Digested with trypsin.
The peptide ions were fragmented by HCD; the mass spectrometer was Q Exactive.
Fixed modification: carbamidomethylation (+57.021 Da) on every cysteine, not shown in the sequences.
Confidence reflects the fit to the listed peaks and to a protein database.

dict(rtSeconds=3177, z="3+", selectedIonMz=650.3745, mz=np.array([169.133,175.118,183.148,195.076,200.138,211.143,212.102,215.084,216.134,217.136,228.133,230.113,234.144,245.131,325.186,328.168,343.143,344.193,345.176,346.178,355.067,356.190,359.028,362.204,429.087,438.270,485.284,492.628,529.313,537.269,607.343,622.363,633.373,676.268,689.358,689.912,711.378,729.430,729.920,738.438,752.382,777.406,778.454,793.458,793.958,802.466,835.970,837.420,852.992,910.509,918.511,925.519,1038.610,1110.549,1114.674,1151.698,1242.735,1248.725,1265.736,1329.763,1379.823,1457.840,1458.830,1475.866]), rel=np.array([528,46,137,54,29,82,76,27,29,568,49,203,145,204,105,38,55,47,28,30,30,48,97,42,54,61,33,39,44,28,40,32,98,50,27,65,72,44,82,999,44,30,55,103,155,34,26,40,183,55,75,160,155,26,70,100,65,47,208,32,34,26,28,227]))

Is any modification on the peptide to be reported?
No, none to report.

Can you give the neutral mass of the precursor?
A neutral mass of 1948.102 Da follows from (m/z − 1.00728) × 3.

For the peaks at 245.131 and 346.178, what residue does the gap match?
Spacing 101.047 -> threonine (T), residue mass 101.048.

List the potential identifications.
1. IMTQPINLIFRFLQSK: 99%

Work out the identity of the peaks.
183.148  internal-PI-CO
200.138  internal-IN-CO
211.143  internal-PI
212.102  internal-TQ-H2O
216.134  y2-H2O
217.136  a2
228.133  internal-IN
230.113  internal-TQ
234.144  y2
245.131  b2
325.186  internal-PIN
328.168  b3-H2O
344.193  y3-H2O
345.176  y3-NH3
346.178  b3
362.204  y3
438.270  internal-PINL
622.363  y5
633.373  y10^2
689.912  y11^2
729.430  y12-H2O^2
729.920  y12-NH3^2
738.438  y12^2
778.454  y6
793.458  y13-H2O^2
793.958  y13-NH3^2
802.466  y13^2
852.992  y14^2
918.511  y15^2
925.519  y7
1038.610  y8
1151.698  y9
1265.736  y10
1457.840  y12-H2O
1458.830  y12-NH3
1475.866  y12

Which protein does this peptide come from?
Small nuclear ribonucleoprotein E (LOC104229100, A0A1U7WZB6, Nicotiana sylvestris), residues 9 to 24.

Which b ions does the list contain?
b2 and b3.

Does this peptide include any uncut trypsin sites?
Missed cleavages: 1; C-terminal to R11.